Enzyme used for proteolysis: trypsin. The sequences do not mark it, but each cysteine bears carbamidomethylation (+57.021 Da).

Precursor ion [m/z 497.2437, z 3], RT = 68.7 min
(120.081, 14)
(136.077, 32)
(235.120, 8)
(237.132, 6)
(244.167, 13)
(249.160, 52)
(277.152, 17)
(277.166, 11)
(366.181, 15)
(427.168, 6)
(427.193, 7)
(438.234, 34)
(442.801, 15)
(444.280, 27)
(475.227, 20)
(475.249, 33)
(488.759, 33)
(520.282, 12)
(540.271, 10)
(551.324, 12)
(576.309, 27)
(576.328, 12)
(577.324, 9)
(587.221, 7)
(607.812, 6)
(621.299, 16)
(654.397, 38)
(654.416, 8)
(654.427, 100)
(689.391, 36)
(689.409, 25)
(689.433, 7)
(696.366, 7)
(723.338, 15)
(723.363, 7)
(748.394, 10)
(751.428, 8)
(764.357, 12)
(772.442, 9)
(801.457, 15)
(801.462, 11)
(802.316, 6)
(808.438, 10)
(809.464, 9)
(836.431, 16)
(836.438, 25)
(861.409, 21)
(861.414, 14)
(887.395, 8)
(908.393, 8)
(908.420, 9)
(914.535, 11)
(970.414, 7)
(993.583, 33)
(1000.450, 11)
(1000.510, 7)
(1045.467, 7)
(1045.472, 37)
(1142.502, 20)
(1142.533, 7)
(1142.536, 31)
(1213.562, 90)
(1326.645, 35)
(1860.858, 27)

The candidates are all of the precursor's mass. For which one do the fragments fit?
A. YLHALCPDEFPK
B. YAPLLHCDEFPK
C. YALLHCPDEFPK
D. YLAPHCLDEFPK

Option: D; peptide: YLAPHCLDEFPK. Matched b and y ions per candidate: 5 for A, 4 for B, 4 for C and 9 for D.

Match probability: 99%
Peak labels:
244.167 → y(2) +PK
520.282 → y(4) +EF
748.394 → y(6) +LD
908.420 → y(7) +C
1045.472 → y(8) +H
1142.533 → y(9) +P
1213.562 → y(10) +A
1326.645 → y(11) +L
277.152 → b(2) +YL
366.181 → y(6)-17^2
249.160 → a(2)
120.081 → Imm-F
136.077 → Imm-Y